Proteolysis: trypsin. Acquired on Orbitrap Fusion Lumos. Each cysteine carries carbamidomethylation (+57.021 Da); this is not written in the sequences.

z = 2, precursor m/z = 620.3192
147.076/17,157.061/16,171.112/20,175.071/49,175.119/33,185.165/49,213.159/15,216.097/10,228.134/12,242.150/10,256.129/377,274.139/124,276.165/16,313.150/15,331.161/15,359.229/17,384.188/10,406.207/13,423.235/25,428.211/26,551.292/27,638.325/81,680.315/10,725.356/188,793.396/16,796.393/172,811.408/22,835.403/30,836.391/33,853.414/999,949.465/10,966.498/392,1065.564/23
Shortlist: {"SSVIGASSQFTR": "99%"}
PTMs: none | Formula: C52H86N16O19 | Calculated monoisotopic mass: 1238.6255 Da | Share of listed intensity explained: 95% | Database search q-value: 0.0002 | Residues whose order the peaks leave open: none
Labelled peaks:
m/z 853.414: y8
m/z 966.498: y9
m/z 256.129: b3-H2O
m/z 725.356: y6
m/z 796.393: y7
m/z 274.139: b3
m/z 638.325: y5
m/z 185.165: VI-CO internal
m/z 175.071: b2
m/z 175.119: y1
m/z 836.391: y8-NH3
m/z 835.403: y8-H2O
m/z 551.292: y4
m/z 423.235: y3
m/z 1065.564: y10
m/z 171.112: IG internal
m/z 147.076: a2
m/z 276.165: y2
m/z 157.061: b2-H2O
m/z 213.159: VI internal
m/z 406.207: y3-NH3
m/z 216.097: SQ internal
m/z 949.465: y9-NH3
m/z 242.150: IGA internal